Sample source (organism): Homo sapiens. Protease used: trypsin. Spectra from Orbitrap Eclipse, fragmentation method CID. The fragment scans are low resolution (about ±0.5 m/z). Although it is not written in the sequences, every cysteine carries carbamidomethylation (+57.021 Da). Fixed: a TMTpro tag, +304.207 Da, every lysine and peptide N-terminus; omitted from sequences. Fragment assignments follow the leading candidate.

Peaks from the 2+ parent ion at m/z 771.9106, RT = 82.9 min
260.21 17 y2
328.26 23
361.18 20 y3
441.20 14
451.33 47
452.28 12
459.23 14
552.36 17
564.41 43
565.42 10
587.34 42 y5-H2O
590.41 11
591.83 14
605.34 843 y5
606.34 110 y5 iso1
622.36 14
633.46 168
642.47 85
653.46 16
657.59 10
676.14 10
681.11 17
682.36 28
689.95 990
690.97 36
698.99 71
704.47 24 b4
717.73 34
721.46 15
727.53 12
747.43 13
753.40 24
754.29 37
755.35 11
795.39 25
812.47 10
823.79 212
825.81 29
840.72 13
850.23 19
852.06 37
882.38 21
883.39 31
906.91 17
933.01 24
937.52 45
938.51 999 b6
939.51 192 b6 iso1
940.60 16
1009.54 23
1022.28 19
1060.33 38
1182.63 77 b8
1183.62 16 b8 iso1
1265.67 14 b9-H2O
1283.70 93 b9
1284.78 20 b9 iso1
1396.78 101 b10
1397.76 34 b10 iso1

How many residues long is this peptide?
The peptide is 11 residues long.

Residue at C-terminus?
Glutamine, Q.

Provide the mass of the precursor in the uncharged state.
First m/z − 1.00728, then × 2: 1541.807 Da.

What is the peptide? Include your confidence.
LGDNAYPFTLQ (confidence 0.99)

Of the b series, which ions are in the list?
b4, b6, b8, b9 and b10.

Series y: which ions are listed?
y2, y3 and y5.